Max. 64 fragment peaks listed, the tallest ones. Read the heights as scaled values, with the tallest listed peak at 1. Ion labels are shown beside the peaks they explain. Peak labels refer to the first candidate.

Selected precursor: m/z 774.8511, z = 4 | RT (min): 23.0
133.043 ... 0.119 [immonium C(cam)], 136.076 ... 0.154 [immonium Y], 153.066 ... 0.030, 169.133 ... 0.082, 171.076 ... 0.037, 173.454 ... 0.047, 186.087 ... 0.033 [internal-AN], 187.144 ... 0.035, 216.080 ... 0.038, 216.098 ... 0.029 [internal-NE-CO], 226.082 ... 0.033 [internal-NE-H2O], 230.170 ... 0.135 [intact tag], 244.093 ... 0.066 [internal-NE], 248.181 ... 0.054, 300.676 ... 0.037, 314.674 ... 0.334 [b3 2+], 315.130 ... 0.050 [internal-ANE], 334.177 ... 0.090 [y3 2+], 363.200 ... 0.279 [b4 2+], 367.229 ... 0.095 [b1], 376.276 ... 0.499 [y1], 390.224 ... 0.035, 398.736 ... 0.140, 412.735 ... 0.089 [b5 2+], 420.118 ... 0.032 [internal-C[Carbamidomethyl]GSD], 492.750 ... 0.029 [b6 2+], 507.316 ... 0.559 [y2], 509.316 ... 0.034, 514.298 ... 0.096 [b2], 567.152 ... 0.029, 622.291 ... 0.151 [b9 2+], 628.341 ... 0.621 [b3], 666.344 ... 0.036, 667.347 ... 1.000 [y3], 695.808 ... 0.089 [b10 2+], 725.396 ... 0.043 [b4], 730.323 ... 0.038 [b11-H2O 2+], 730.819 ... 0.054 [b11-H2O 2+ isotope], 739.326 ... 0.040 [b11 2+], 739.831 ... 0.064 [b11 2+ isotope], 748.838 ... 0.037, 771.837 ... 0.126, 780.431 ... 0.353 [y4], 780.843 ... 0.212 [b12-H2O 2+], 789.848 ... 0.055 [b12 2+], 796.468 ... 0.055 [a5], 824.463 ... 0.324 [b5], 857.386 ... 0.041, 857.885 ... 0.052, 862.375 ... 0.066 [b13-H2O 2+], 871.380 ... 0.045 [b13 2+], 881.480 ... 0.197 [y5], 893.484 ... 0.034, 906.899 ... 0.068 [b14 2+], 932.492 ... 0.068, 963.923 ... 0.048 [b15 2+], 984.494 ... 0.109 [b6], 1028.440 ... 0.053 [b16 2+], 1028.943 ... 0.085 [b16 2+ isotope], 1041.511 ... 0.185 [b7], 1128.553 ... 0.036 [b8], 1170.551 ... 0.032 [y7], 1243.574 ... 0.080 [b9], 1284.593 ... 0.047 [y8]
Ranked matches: {"[TMT6plex]-HFNPVC[Carbamidomethyl]GSDM[Oxidation]STYANEC[Carbamidomethyl]TLC[Carbamidomethyl]MK[TMT6plex]": 0.99}
Calculated monoisotopic mass: 3095.3685 Da
Precursor mass error: +2.2 ppm
Precursor neutral mass: 3095.375 Da
Stretches of unproven order: none

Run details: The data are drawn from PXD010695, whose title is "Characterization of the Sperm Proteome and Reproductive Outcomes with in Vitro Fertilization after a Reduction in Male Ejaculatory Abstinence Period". The sample was prepared from Homo sapiens. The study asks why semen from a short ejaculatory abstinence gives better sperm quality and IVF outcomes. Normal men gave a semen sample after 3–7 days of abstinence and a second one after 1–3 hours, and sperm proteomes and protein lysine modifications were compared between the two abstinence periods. Experimental condition: material: sperm from semen; clinical group: normal. Digestion was done with trypsin. For these measurements the instrument was Orbitrap Fusion and fragmentation was done by HCD.